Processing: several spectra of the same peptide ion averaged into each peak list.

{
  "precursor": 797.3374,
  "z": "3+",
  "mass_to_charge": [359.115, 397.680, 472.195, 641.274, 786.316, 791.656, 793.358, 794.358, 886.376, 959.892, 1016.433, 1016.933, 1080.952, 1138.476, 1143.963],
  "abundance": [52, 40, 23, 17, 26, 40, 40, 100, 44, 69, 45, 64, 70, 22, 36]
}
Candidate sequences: {"NDEIM[+15.9949]DDLFKDDEPDSYANK": "90%"}
Modified residues: oxidation on M5; Calculated monoisotopic mass: 2388.9904 Da; Bonds covered: 7 of 19
Ions assigned: 359.115: b3, 397.680: y7++, 472.195: b4, 641.274: y11++, 791.656: precursor-NH3+++, 794.358: y7, 886.376: y15++, 959.892: y16++, 1016.433: y17++, 1016.933: y17++ iso1, 1080.952: y18++, 1138.476: y19++

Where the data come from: Organism: Zea mays. The data were collected using CID fragmentation.